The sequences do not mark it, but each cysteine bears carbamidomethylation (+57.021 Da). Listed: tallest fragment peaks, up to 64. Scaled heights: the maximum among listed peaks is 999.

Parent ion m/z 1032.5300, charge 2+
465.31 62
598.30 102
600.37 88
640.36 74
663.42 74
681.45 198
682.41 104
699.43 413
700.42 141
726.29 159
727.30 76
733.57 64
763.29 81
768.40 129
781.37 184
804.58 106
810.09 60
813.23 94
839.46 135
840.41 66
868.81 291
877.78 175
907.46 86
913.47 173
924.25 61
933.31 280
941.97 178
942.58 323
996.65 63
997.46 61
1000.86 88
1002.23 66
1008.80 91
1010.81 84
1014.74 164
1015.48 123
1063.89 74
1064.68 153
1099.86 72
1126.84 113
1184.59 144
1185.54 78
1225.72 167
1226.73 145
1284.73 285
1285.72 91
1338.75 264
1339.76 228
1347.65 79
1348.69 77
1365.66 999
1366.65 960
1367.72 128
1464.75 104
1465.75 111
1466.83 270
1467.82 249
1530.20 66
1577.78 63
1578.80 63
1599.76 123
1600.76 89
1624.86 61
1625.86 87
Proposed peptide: ATSQVLVPSKDVLQGTEEY [very strong, 99%]
Formula: C90H146N22O33 | Monoisotopic mass: 2063.0423 Da | Explained intensity: 54% | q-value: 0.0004 | Order taken from the database: A1-V5, P8-V12, G15-T16
Interpreted peaks:
465.31 62 n/a
598.30 102 y(5)
600.37 88 b(6)
640.36 74 n/a
663.42 74 n/a
681.45 198 b(7)-H2O
682.41 104 n/a
699.43 413 b(7)
700.42 141 b(7) M+1
726.29 159 y(6)
727.30 76 y(6) M+1
733.57 64 n/a
763.29 81 n/a
768.40 129 a(8)
781.37 184 n/a
804.58 106 n/a
810.09 60 n/a
813.23 94 n/a
839.46 135 y(7)
840.41 66 y(7) M+1
868.81 291 n/a
877.78 175 n/a
907.46 86 n/a
913.47 173 n/a
924.25 61 n/a
933.31 280 n/a
941.97 178 b(18)++
942.58 323 n/a
996.65 63 n/a
997.46 61 n/a
1000.86 88 n/a
1002.23 66 n/a
1008.80 91 n/a
1010.81 84 n/a
1014.74 164 n/a
1015.48 123 n/a
1063.89 74 n/a
1064.68 153 n/a
1099.86 72 n/a
1126.84 113 n/a
1184.59 144 n/a
1185.54 78 n/a
1225.72 167 b(12)
1226.73 145 b(12) M+1
1284.73 285 n/a
1285.72 91 n/a
1338.75 264 b(13)
1339.76 228 b(13) M+1
1347.65 79 y(12)-H2O
1348.69 77 n/a
1365.66 999 y(12)
1366.65 960 y(12) M+1
1367.72 128 n/a
1464.75 104 y(13)
1465.75 111 y(13) M+1
1466.83 270 b(14)
1467.82 249 b(14) M+1
1530.20 66 n/a
1577.78 63 y(14)
1578.80 63 y(14) M+1
1599.76 123 n/a
1600.76 89 n/a
1624.86 61 b(16)
1625.86 87 n/a

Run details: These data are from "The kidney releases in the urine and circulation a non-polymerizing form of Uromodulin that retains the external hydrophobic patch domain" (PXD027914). The sample under study is from Homo sapiens. Peptides were produced with chymotrypsin as the protease. Fragmentation used: CID. Low-resolution MS/MS; allow 0.5 m/z on fragment masses.